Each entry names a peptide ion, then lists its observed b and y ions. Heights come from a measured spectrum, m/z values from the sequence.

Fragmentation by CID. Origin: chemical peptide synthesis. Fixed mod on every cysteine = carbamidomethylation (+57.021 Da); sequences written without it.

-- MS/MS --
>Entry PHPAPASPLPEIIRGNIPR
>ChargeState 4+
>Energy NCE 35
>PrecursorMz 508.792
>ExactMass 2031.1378
m/z  RA  Ion
175.119  11  y1
193.132  1  y3^2+
202.108  4  b4^2+
235.119  67  b2
238.145  7  y6^3+
250.153  13  y4^2+
250.634  13  b5^2+
272.172  10  y2
275.840  5  y7^3+
286.153  13  b6^2+
313.535  2  y8^3+
329.669  159  b7^2+
332.172  6  b3
378.195  121  b8^2+
385.256  9  y3
388.900  443  y10^3+
403.209  35  b4
413.256  25  y7^2+
426.594  27  y11^3+
434.737  352  b9^2+
458.945  593  y12^3+
469.798  32  y8^2+
483.264  45  b10^2+
487.956  142  y13^3+
492.949  57  b14^3+
499.299  302  y4
500.262  143  b5
534.320  23  y9^2+
543.986  41  y15^3+
547.785  17  b11^2+
549.970  31  b16^3+
556.320  21  y5
567.665  25  y16^3+
571.299  94  b6
582.846  999  y10^2+
600.016  52  y17^3+
620.016  18  b18^3+
639.388  108  y11^2+
658.331  174  b7
687.914  459  y12^2+
712.421  10  y6
731.430  33  y13^2+
738.920  6  b14^2+
755.383  8  b8
766.949  13  y14^2+
767.430  19  b15^2+
815.475  5  y15^2+
824.452  3  b16^2+
825.505  2  y7
868.468  63  b9
899.520  1  y17^2+
1067.632  1  y9

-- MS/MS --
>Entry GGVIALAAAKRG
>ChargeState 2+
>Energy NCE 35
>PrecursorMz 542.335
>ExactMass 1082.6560
m/z  RA  Ion
214.119  148  b3
232.140  62  y2
287.177  30  y6^2+
327.203  94  b4
343.719  69  y7^2+
360.235  134  y3
379.238  156  y8^2+
398.240  365  b5
431.272  309  y4
435.780  494  y9^2+
485.314  115  y10^2+
502.310  654  y5
504.819  232  b11^2+
511.324  156  b6
513.825  36  y11^2+
573.347  999  y6
582.361  105  b7
653.398  91  b8
686.431  723  y7
724.435  72  b9
757.468  768  y8
852.530  10  b10
870.552  123  y9
969.620  2  y10

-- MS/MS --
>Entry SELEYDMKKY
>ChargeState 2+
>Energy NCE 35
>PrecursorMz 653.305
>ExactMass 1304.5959
m/z  RA  Ion
182.081  1  y1
217.082  263  b2
310.176  230  y2
330.166  153  b3
424.205  45  y6^2+
438.271  84  y3
459.209  134  b4
488.726  64  y7^2+
545.268  999  y8^2+
562.768  111  b9^2+
569.312  267  y4
609.789  71  y9^2+
622.272  68  b5
684.339  203  y5
737.299  123  b6
847.402  565  y6
868.339  112  b7
976.444  328  y7
996.434  72  b8
1089.529  216  y8
1124.529  80  b9
1218.571  1  y9

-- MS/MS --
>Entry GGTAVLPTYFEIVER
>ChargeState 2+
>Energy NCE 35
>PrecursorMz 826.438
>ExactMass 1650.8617
m/z  RA  Ion
287.135  15  b4
304.162  13  y2
386.203  64  b5
403.230  17  y3
478.248  1  y7^2+
499.287  174  b6
516.314  14  y4
528.772  3  y8^2+
577.298  18  y9^2+
596.340  9  b7
633.840  36  y10^2+
645.357  17  y5
683.374  5  y11^2+
697.388  9  b8
718.893  16  y12^2+
769.417  23  y13^2+
792.425  52  y6
860.451  17  b9
955.488  17  y7
1007.520  12  b10
1056.536  20  y8
1136.562  13  b11
1153.589  999  y9
1249.646  15  b12
1266.673  304  y10
1348.715  14  b13
1365.741  41  y11
1436.778  1  y12
1477.757  5  b14
1537.826  1  y13

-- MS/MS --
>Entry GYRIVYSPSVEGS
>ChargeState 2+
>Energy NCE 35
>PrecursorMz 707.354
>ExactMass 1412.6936
m/z  RA  Ion
221.092  1  b2
292.114  66  y3
377.193  98  b3
391.182  26  y4
420.224  3  b7^2+
468.751  8  b8^2+
478.214  12  y5
490.277  63  b4
512.267  18  b9^2+
561.801  109  b10^2+
575.267  643  y6
589.346  470  b5
597.312  24  y11^2+
626.322  492  b11^2+
654.833  550  b12^2+
662.299  730  y7
752.409  999  b6
825.362  312  y8
839.441  947  b7
924.431  51  y9
936.494  19  b8
1023.526  97  b9
1037.515  63  y10
1122.594  588  b10
1193.616  12  y11
1251.637  68  b11
1308.658  3  b12

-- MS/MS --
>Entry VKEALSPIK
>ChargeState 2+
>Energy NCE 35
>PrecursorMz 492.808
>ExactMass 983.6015
m/z  RA  Ion
147.113  10  y1
228.171  159  b2
260.197  5  y2
271.171  1  b5^2+
279.186  1  y5^2+
357.213  156  b3
357.250  156  y3
363.213  4  b7^2+
379.226  1  y7^2+
419.755  1  b8^2+
428.250  32  b4
443.274  313  y8^2+
444.282  131  y4
541.334  67  b5
557.366  71  y5
628.366  244  b6
628.403  244  y6
725.419  3  b7
757.445  999  y7
838.503  77  b8
885.540  14  y8

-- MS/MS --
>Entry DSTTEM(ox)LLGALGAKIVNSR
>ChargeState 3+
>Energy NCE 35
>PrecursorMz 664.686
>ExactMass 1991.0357
m/z  RA  Ion
203.066  16  b2
238.135  3  y4^2+
262.151  5  y2
304.114  13  b3
358.724  24  y6^2+
376.194  16  y3
394.243  18  y7^2+
405.162  22  b4
422.754  159  y8^2+
475.262  66  y4
479.296  61  y9^2+
514.814  69  y10^2+
534.204  34  b5
543.325  397  y11^2+
588.346  81  y5
599.867  361  y12^2+
656.409  151  y13^2+
681.240  21  b6
702.856  17  b14^2+
716.441  18  y6
729.927  608  y14^2+
759.398  42  b15^2+
787.478  11  y7
794.448  863  y15^2+
808.932  10  b16^2+
844.972  999  y16^2+
865.953  7  b17^2+
895.496  408  y17^2+
907.408  51  b8
909.469  18  b18^2+
957.584  5  y9
964.429  11  b9
1028.621  5  y10
1035.466  14  b10
1085.643  4  y11
1148.550  24  b11
1198.727  1  y12
1205.572  2  b12
1276.609  8  b13
1404.704  1  b14

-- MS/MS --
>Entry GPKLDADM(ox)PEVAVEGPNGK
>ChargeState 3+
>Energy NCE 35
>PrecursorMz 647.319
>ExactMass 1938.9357
m/z  RA  Ion
204.134  12  y2
256.147  4  b5^2+
283.176  16  b3
301.151  4  y6^2+
318.177  10  y3
349.179  1  b7^2+
350.685  14  y7^2+
386.203  7  y8^2+
396.261  11  b4
415.230  232  y4
422.697  131  b8^2+
435.738  20  y9^2+
471.223  13  b9^2+
472.251  718  y5
500.259  3  y10^2+
511.287  19  b5
535.745  312  b10^2+
548.785  430  y11^2+
582.325  32  b6
585.279  646  b11^2+
601.294  418  y6
620.798  617  b12^2+
622.303  84  y12^2+
670.332  538  b13^2+
679.816  13  y13^2+
697.352  43  b7
700.362  337  y7
715.335  5  y14^2+
734.853  999  b14^2+
763.364  369  b15^2+
771.400  430  y8
811.890  8  b16^2+
829.391  22  y16^2+
844.387  280  b8
868.912  96  b17^2+
870.468  227  y9
893.438  6  y17^2+
941.440  2  b9
999.511  13  y10
1070.482  27  b10
1096.563  81  y11
1169.551  12  b11
1240.588  14  b12
1243.599  4  y12
1339.656  2  b13
1525.720  1  b15

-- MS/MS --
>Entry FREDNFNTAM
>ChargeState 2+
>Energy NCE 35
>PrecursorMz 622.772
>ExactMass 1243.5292
m/z  RA  Ion
221.095  164  y2
304.177  72  b2
322.143  84  y3
405.182  13  b6^2+
433.219  26  b3
436.186  93  y4
462.204  37  b7^2+
512.728  352  b8^2+
548.246  999  b4
583.254  99  y5
662.289  131  b5
697.297  28  y6
809.358  237  b6
812.324  12  y7
923.401  305  b7
941.367  41  y8
1024.448  504  b8
1095.485  436  b9
1097.468  3  y9

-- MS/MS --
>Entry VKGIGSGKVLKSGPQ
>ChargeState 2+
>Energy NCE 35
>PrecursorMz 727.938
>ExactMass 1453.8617
m/z  RA  Ion
228.171  17  b2
244.129  198  y2
285.192  13  b3
300.179  13  b7^2+
301.151  112  y3
364.227  1  b8^2+
388.183  135  y4
398.276  42  b4
455.298  28  b5
457.277  9  y9^2+
470.303  5  b10^2+
516.278  304  y5
529.304  67  y11^2+
534.350  17  b11^2+
542.330  88  b6
577.866  26  b12^2+
585.846  108  y12^2+
599.351  76  b7
606.377  63  b13^2+
614.356  999  y13^2+
629.362  258  y6
654.904  134  b14^2+
678.404  301  y14^2+
727.446  1  b8
826.515  112  b9
856.525  67  y8
913.547  178  y9
939.599  250  b10
1000.579  107  y10
1057.600  458  y11
1067.693  295  b11
1154.726  65  b12
1170.684  42  y12
1211.747  167  b13
1227.706  147  y13
1308.800  17  b14

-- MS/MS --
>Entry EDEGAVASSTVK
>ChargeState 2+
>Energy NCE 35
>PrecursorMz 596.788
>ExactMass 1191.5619
m/z  RA  Ion
245.077  36  b2
246.181  43  y2
347.229  77  y3
374.119  40  b3
381.721  16  y8^2+
410.232  138  y9^2+
431.141  10  b4
434.261  216  y4
474.753  38  y10^2+
502.178  145  b5
521.293  575  y5
532.267  12  y11^2+
592.330  65  y6
601.246  17  b6
672.284  104  b7
691.398  999  y7
759.316  55  b8
762.436  120  y8
819.457  260  y9
846.348  15  b9
947.395  7  b10
948.500  121  y10
1046.464  26  b11
1063.527  5  y11